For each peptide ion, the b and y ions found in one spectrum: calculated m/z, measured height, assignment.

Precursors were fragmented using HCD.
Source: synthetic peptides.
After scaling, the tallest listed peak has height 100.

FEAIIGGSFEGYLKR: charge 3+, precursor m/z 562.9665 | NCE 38
175.119   28 y1
208.653   1 y3++
277.118   100 b2
303.214   10 y2
318.695   1 y5++
348.155   49 b3
383.216   3 y6++
416.298   13 y3
456.751   8 y7++
461.239   4 b4
500.267   7 y8++
528.777   8 y9++
557.288   29 y10++
579.361   9 y4
613.830   13 y11++
636.383   62 y5
670.372   1 y12++
705.891   1 y13++
765.425   37 y6
912.494   18 y7
999.526   10 y8
1056.547   15 y9
1113.569   68 y10
1226.653   17 y11
1339.737   1 y12

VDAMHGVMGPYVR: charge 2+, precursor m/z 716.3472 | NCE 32
175.119   14 y1
215.103   15 b2
274.187   2 y2
286.140   32 b3
508.261   64 y9++
534.303   6 y4
554.239   12 b5
573.781   6 y10++
591.325   22 y5
609.300   12 y11++
611.261   11 b6
666.813   12 y12++
710.329   9 b7
722.365   33 y6
821.434   17 y7
841.370   5 b8
878.455   100 y8
898.391   3 b9
1015.514   39 y9
1146.555   4 y10
1158.507   2 b11
1217.592   3 y11
1332.619   1 y12

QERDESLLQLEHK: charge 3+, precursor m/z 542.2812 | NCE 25
147.113   39 y1
207.111   9 y3++
284.172   28 y2
327.682   15 y5++
373.159   20 b6++
384.224   41 y6++
413.214   15 y3
429.701   37 b7++
440.766   15 y7++
526.298   51 y4
548.803   7 y9++
550.273   21 b9++
654.357   95 y5
658.279   11 b5
739.865   60 b12++
745.311   45 b6
767.441   81 y6
858.395   100 b7
971.479   22 b8
1099.538   11 b9

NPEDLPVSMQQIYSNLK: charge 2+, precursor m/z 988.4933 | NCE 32
147.113   4 y1
212.103   16 b2
260.197   5 y2
341.146   11 b3
374.240   3 y3
456.173   65 b4
461.272   11 y4
569.257   21 b5
624.335   22 y5
704.369   8 y12++
737.419   10 y6
865.478   6 y7
993.536   8 y8
1124.577   10 y9
1211.609   25 y10
1310.677   6 y11
1407.730   100 y12
1520.814   9 y13
1635.841   11 y14

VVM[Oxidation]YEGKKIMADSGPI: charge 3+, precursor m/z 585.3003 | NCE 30
132.102   3 y1
199.144   26 b2
229.155   100 y2
286.176   9 y3
346.180   39 b3
373.208   2 y4
476.252   1 b8++
488.235   2 y5
509.243   9 b4
532.794   1 b9++
558.808   1 y11++
598.314   1 b10++
633.833   3 b11++
638.285   8 b5
691.346   5 b12++
695.307   1 b6
704.861   6 y13++
734.862   2 b13++
763.373   50 b14++
778.378   15 y14++
827.913   5 y15++
931.492   1 y9

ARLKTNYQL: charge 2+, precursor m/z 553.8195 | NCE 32
132.102   16 y1
228.146   34 b2
260.160   36 y2
285.690   2 b5++
341.230   25 b3
342.711   11 b6++
423.224   9 y3
424.243   57 b7++
469.325   48 b4
488.272   77 b8++
570.372   22 b5
684.415   100 b6
766.409   4 y6
847.478   84 b7
879.493   5 y7
975.537   14 b8

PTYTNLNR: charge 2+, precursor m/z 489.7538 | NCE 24
175.119   4 y1
199.108   45 b2
289.162   6 y2
309.172   1 y5++
362.171   5 b3
390.704   3 y6++
402.246   5 y3
441.227   2 y7++
463.219   4 b4
516.289   15 y4
577.262   1 b5
617.337   38 y5
690.346   1 b6
780.400   100 y6
804.389   1 b7
881.448   62 y7

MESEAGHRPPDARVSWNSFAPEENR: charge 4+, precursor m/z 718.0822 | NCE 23
261.090   2 b2
289.162   1 y2
322.654   2 y5++
348.122   1 b3
358.172   1 y6++
449.695   1 b8++
477.165   1 b4
604.262   1 b11++
644.300   3 y5
657.982   1 y17+++
669.974   1 b18+++
710.016   1 y18+++
715.337   1 y6
718.334   100 y12++
742.676   2 b20+++
755.702   1 y19+++
774.709   1 y20+++
798.388   2 y21+++
831.903   1 y14++
861.056   1 b23+++
862.405   1 y7
870.413   9 y23+++
913.427   3 y24+++
949.437   1 y8
986.469   1 y17++
1004.458   1 b18++
1077.992   1 b19++
1113.511   1 b20++

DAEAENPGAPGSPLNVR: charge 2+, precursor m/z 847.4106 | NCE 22
175.119   3 y1
187.071   2 b2
274.187   2 y2
316.114   5 b3
387.151   7 b4
388.230   2 y3
516.194   11 b5
532.796   7 y11++
589.817   9 y12++
598.367   11 y5
630.237   23 b6
654.339   1 y13++
685.399   2 y6
689.857   4 y14++
727.289   2 b7
742.421   2 y7
754.379   2 y15++
784.311   3 b8
839.473   100 y8
855.348   44 b9
910.510   5 y9
952.401   1 b10
967.532   6 y10
1009.422   1 b11
1064.585   57 y11
1096.454   3 b12
1178.628   12 y12
1306.591   1 b14
1307.670   3 y13
1378.707   1 y14
1519.702   1 b16

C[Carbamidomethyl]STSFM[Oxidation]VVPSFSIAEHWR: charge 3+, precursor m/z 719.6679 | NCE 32
175.119   7 y1
248.070   8 b2
314.154   1 y4++
349.118   5 b3
361.198   2 y2
406.214   2 y6++
498.257   8 y3
523.264   6 y8++
566.780   2 y9++
583.218   6 b5
615.307   33 y10++
627.300   7 y4
664.841   6 y11++
698.337   16 y5
730.253   9 b6
811.421   6 y6
829.322   6 b7
898.453   14 y7
1045.521   9 y8
1132.553   10 y9
1229.606   100 y10
1328.675   6 y11
1427.743   2 y12

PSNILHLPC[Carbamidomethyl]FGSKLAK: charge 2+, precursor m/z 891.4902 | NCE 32
147.113   22 y1
218.150   10 y2
299.135   38 b3
331.234   11 y3
412.219   47 b4
525.303   21 b5
603.382   8 y6
662.362   53 b6
726.377   12 b13++
750.451   5 y7
775.446   50 b7
782.919   14 b14++
818.437   11 b15++
910.482   5 y8
1007.534   100 y9
1120.618   23 y10
1257.677   33 y11
1370.761   14 y12